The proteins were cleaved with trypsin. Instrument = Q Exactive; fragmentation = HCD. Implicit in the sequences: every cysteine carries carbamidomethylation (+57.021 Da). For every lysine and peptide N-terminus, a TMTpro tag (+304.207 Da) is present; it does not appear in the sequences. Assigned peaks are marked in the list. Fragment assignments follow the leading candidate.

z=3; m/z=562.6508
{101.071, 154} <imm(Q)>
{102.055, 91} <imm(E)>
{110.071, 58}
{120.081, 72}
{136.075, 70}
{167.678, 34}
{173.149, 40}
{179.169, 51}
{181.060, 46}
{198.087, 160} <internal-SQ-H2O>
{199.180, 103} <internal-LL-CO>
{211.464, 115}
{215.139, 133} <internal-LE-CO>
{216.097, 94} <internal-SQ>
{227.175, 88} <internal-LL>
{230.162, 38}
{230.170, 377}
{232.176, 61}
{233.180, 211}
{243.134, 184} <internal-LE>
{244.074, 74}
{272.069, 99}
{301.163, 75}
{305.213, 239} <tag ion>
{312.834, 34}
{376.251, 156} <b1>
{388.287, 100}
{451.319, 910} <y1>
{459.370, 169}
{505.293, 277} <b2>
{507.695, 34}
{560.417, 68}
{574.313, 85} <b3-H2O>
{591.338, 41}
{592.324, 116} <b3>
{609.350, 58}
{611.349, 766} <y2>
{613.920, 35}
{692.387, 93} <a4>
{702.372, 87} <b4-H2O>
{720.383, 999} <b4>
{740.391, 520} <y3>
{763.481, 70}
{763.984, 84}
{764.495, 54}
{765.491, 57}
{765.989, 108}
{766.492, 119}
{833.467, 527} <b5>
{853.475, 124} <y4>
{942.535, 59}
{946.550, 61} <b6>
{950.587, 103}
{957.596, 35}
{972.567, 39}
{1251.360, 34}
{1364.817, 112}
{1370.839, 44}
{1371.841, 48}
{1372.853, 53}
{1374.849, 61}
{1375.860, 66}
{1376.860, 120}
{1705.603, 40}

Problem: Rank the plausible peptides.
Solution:
1. AESQLLECK (0.99)

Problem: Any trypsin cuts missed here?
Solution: No missed sites.

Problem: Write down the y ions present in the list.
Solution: y1, y2, y3 and y4.

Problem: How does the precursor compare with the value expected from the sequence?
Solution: Calculation gives m/z 562.6511, hence an error of -0.6 ppm.

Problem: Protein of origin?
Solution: Nucleoprotein TPR (TPR, P12270), residues 1120 to 1128.